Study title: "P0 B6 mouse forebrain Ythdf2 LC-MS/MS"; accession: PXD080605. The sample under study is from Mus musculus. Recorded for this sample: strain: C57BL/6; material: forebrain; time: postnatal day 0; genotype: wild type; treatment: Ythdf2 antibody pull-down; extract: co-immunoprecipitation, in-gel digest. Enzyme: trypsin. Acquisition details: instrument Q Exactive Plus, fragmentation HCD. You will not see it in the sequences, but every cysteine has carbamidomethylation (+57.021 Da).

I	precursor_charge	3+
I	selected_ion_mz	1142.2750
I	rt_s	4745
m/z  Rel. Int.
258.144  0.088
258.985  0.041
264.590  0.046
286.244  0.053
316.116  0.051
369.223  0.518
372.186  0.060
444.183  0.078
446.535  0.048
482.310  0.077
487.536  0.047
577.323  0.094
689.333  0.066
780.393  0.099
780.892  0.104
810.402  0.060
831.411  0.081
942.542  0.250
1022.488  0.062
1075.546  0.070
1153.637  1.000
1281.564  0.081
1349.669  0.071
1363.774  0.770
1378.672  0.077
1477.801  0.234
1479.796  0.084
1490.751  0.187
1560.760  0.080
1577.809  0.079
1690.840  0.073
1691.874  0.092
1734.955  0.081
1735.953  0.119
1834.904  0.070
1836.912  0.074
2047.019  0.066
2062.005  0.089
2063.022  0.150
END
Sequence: LLEGEETRFSTGGLSISGLNPLPNPSYLLPPR
How sure: very likely
Chemical formula: C154H246N40O48 | Share of listed intensity explained: 76% | Cleavages seen: 12 of 31 | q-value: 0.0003 | Source protein: Alpha-internexin (Ina, P46660) | Location: 399-430 | Stretches of unproven order: L1-F9, S10-G13, S17-G18, P21-L22, P23-N24, P25-L28, P30-R32
Annotated peaks: 369.223 y(3), 482.310 y(4), 942.542 y(8), 1153.637 y(10), 577.323 y(10)^2, 1363.774 y(12), 1477.801 y(13), 1734.955 y(16), 1075.546 b(9), 689.333 b(13)^2, 1490.751 b(14), 1577.809 b(15), 1690.840 b(16), 1834.904 b(18), 1560.760 b(15)-NH3, 780.393 b(15)-H2O^2, 780.892 b(15)-NH3^2, 258.144 internal GLS, 316.116 internal EGE, 372.186 internal SGLN, 1735.953 y(16) M+1